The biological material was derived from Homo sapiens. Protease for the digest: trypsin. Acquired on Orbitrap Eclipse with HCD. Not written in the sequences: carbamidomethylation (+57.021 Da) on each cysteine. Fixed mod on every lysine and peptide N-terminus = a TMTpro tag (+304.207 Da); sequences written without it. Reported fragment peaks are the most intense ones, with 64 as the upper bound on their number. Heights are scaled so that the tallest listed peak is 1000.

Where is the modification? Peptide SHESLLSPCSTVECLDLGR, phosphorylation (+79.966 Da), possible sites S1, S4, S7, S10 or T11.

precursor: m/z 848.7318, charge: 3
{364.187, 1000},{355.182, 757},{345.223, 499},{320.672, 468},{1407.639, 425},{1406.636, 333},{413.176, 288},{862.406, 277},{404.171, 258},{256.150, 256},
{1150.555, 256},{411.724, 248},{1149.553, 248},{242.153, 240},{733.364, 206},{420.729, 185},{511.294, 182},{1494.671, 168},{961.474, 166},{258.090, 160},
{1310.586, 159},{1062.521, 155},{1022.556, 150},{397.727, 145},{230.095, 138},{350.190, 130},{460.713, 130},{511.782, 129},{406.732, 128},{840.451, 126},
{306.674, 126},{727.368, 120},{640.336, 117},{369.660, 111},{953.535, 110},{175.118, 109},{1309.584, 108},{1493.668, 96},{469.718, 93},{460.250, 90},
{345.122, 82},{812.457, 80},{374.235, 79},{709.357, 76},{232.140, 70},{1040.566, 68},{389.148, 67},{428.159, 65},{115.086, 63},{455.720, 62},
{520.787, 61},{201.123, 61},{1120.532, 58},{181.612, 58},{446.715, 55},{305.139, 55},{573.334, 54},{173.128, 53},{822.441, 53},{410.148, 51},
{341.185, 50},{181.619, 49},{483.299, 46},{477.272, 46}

The site is S1, that is, S[Phospho]HESLLSPCSTVECLDLGR. Judged by b2++ at 305.139 and b3++ at 369.660, the fit is to S1 and not to S4. The evidence from b3++ at 369.660, b4++ at 413.176 and y13+ at 1493.668 fits S1 and not S7. A fit to b4++ at 413.176, y10+ at 1149.553 and y12+ at 1406.636 is obtained with S1 and not with S10.

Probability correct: 99%
Explained peaks:
175.118  y1+
232.140  y2+
345.223  y3+
460.250  y4+
573.334  y5+
733.364  y6+
862.406  y7+
961.474  y8+
1062.521  y9+
1149.553  y10+
1309.584  y11+
1406.636  y12+
1493.668  y13+
305.139  b2++
369.660  b3++
413.176  b4++
469.718  b5++
511.294  b2-H3PO4+
256.150  b2-H3PO4++
640.336  b3-H3PO4+
320.672  b3-H3PO4++
727.368  b4-H3PO4+
364.187  b4-H3PO4++
404.171  b4-H2O++
840.451  b5-H3PO4+
420.729  b5-H3PO4++
460.713  b5-H2O++
953.535  b6-H3PO4+
477.272  b6-H3PO4++
1040.566  b7-H3PO4+
1120.532  b7-H2O+
520.787  b7-H3PO4++
173.128  internal-SL-CO
201.123  internal-SL
230.095  internal-PC-CO
258.090  internal-PC
345.122  internal-SPC
389.148  internal-VEC
1150.555  y10+ isotope
1310.586  y11+ isotope
1407.639  y12+ isotope
1494.671  y13+ isotope